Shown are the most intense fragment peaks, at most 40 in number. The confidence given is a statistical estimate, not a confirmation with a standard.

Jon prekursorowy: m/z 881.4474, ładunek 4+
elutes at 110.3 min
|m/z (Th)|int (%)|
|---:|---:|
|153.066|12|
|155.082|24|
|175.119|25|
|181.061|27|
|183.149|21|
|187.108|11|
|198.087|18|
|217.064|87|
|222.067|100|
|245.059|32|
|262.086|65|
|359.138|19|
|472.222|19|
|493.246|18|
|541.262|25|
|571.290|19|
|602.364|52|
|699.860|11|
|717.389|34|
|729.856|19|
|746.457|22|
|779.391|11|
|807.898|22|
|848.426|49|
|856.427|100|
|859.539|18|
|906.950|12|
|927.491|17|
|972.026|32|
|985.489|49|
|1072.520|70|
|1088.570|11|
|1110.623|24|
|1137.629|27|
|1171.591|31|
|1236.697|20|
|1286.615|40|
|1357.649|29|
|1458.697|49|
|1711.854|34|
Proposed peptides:
#1 M(ox)NPLVSVLHLYDVVNTPGVTADVSHMDTGAVVR [0.99]
Precursor mass error: -1.2 ppm
Share of listed intensity explained: 68%
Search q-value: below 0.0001
Protein: malate dehydrogenase (KK1_000699, A0A151SIF2)
Species: Cajanus cajan
Neutral mass: 3521.760 Da
Residues whose order the peaks leave open: M1-N2, S6-D12, V13-N15, T28-V32
Interpreted peaks: int. PG at 155.082, y1 at 175.119, int. VS at 187.108, b2-CH4SO at 198.087, b2-NH3 at 245.059, b2 at 262.086, b3 at 359.138, b4 at 472.222, y9²⁺ at 493.246, int. PGVTAD at 541.262, b5 at 571.290, y6 at 602.364, b12²⁺ at 699.860, y7 at 717.389, y14²⁺ at 729.856, y15²⁺ at 779.391, y16²⁺ at 807.898, y8 at 848.426, y17²⁺ at 856.427, y18²⁺ at 906.950, y9 at 985.489, y10 at 1072.520, y11 at 1171.591, y12 at 1286.615, y13 at 1357.649, y14 at 1458.697, y17 at 1711.854

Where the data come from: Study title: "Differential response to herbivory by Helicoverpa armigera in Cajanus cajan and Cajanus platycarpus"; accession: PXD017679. The sample material stems from Cajanus cajan. Sample conditions: material: leaf. Proteins were subjected to digestion with trypsin. Recorded on Q Exactive HF.